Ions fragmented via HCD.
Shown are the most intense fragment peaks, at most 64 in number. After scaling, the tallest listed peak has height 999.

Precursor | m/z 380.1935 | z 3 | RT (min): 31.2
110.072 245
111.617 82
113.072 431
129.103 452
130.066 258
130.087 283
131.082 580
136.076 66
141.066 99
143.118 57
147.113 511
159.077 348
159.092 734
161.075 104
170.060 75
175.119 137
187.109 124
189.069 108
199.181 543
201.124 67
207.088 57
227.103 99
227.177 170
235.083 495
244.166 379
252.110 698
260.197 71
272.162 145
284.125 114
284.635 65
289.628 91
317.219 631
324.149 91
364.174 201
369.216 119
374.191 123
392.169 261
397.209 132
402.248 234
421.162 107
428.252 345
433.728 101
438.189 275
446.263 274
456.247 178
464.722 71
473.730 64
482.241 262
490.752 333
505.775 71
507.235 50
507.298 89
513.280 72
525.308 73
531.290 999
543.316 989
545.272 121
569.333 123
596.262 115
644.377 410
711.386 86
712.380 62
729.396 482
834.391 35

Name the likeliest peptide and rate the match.
GTNHWPEGLK
Assignment confidence: 0.99

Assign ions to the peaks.
110.072 (immonium H); 129.103 (y1-H2O); 130.087 (y1-NH3); 131.082 (a2); 141.066 (b2-H2O); 147.113 (y1); 159.077 (b2); 159.092 (immonium W); 227.103 (int(PE)); 252.110 (int(NH)); 260.197 (y2); 272.162 (y5^2); 284.125 (int(PEG)); 289.628 (b5-H2O^2); 317.219 (y3); 324.149 (int(HW)); 374.191 (p-H2O^3); 392.169 (b4-H2O); 397.209 (int(PEGL)); 428.252 (y4-H2O); 433.728 (y7^2); 438.189 (int(NHW)); 446.263 (y4); 482.241 (y8-NH3^2); 490.752 (y8^2); 525.308 (y5-H2O); 543.316 (y5); 596.262 (b5); 711.386 (y6-H2O); 729.396 (y6)

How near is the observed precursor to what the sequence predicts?
m/z calculated: 380.1928. Resulting error: +1.7 ppm.